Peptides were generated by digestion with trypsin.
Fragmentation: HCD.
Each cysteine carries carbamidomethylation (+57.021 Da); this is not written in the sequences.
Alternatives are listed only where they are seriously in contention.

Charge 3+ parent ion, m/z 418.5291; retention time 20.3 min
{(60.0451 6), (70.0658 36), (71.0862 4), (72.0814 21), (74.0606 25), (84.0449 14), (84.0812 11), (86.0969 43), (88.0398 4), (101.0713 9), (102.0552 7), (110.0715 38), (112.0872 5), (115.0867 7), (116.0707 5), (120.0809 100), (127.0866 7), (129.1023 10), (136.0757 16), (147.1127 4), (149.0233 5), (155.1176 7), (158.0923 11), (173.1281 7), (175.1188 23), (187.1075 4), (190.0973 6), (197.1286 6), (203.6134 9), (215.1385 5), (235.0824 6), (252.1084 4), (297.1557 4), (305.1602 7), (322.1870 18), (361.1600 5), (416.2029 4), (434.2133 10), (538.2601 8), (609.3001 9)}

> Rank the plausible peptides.
M[Oxidation]VNHFASEFR
Confidence: secure, 99%

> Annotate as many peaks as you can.
immonium S	60.05
immonium V	72.08
immonium E-18	84.04
immonium E	102.06
immonium H	110.07
immonium R-17	112.09
immonium F	120.08
y1-17	158.09
y1	175.12
internal NH	252.11
b3-64	297.16
y2-17	305.16
y2	322.19
b3	361.16
b4-64	434.21
y4	538.26
y5	609.30

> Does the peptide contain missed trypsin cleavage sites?
None were missed.

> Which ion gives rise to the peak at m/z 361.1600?
Assignment for m/z 361.1600: b3, i.e. the first 3 residues (MVN), charge 1+.